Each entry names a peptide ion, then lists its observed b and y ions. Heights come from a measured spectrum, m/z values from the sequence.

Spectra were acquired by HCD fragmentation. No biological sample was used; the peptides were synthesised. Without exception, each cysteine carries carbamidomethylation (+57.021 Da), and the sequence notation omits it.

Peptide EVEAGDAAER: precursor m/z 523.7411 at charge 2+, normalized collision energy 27
175.119 90 y1
229.118 170 b2
304.162 90 y2
309.646 20 y6++
345.164 20 y7++
358.161 110 b3
375.199 150 y3
409.686 40 y8++
429.198 20 b4
446.236 270 y4
459.220 30 y9++
561.263 180 y5
601.246 20 b6
618.284 999 y6
689.321 769 y7
818.364 729 y8

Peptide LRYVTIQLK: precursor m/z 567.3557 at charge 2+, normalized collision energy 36
147.113 480 y1
260.197 370 y2
270.192 80 b2
317.190 50 b5++
373.732 30 b6++
388.255 60 y3
433.256 40 b3
437.761 10 b7++
532.324 120 b4
602.387 40 y5
633.372 639 b5
701.456 40 y6
746.456 769 b6
864.519 60 y7
874.515 999 b7
987.599 150 b8

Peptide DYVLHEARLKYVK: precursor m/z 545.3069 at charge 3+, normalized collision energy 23
147.113 70 y1
279.098 480 b2
378.166 250 b3
409.245 20 y3
439.285 200 y7++
491.250 40 b4
503.806 90 y8++
549.291 20 b9++
572.335 480 y9++
613.338 20 b10++
628.309 30 b5
628.877 999 y10++
678.411 949 y11++
694.870 30 b11++
744.404 150 b12++
757.352 80 b6

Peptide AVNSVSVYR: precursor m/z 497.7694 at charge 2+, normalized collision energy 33
171.113 320 b2
175.119 150 y1
285.156 90 b3
338.182 80 y2
372.188 60 b4
437.251 80 y3
524.283 839 y4
623.351 320 y5
710.383 390 y6
824.426 999 y7
923.495 10 y8

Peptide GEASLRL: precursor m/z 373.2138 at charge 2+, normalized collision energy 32
132.102 10 y1
187.071 420 b2
244.663 20 y4++
258.108 20 b3
288.203 120 y2
401.287 140 y3
488.319 490 y4
559.356 999 y5

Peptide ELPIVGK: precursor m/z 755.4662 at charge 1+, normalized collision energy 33
147.113 70 y1
204.134 190 y2
243.134 190 b2
303.203 669 y3
340.187 310 b3
416.287 40 y4
453.271 190 b4
513.340 999 y5
552.339 100 b5
609.361 30 b6
626.424 60 y6

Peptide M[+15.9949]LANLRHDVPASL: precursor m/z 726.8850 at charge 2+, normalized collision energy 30
132.102 20 y1
219.134 190 y2
261.127 100 b2
290.171 50 y3
332.164 80 b3
387.224 999 y4
446.207 30 b4
484.243 450 b8++
486.292 70 y5
533.777 470 b9++
559.291 30 b5
582.303 180 b10++
596.825 30 y11++
617.822 310 b11++
661.338 140 b12++
715.392 30 b6
852.451 40 b7
894.479 60 y8
967.478 450 b8
1066.546 799 b9
1121.606 60 y10
1192.643 130 y11

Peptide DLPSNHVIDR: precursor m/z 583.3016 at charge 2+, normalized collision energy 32
175.119 90 y1
229.118 40 b2
290.146 20 y2
320.182 20 y5++
377.204 50 y6++
403.230 70 y3
420.720 90 y7++
469.246 999 y8++
502.298 90 y4
525.788 70 y9++
639.357 90 y5
753.400 70 y6
763.373 50 b7
840.432 150 y7
937.485 360 y8

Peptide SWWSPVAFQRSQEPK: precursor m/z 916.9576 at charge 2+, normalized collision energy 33
147.113 71 y1
244.166 820 y2
274.119 975 b2
373.208 12 y3
460.198 214 b3
545.786 59 y9++
547.230 131 b4
588.299 48 y5
643.846 571 y11++
687.362 333 y12++
744.400 95 y6
780.402 333 y13++
872.458 143 y7
873.442 95 y14++
1019.527 238 y8
1090.564 285 y9
1189.632 95 y10
1245.616 71 b10
1286.685 999 y11
1373.717 464 y12
1559.797 107 y13
1589.750 166 b13

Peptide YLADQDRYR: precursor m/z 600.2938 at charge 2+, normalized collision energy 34
175.119 812 y1
277.155 375 b2
305.159 25 y4++
338.182 187 y2
348.192 25 b3
369.188 999 y5++
426.702 100 y6++
462.220 187 y7++
463.219 37 b4
494.283 262 y3
518.762 212 y8++
706.304 25 b6
737.369 25 y5
852.396 12 y6
862.405 62 b7
923.433 75 y7
1025.469 25 b8

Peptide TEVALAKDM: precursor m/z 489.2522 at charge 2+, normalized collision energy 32
150.058 40 y1
231.098 999 b2
265.085 40 y2
289.154 20 y5++
330.166 160 b3
393.180 300 y3
401.203 60 b4
464.217 280 y4
514.287 10 b5
577.301 200 y5
648.339 350 y6
747.407 280 y7
828.446 20 b8
876.450 20 y8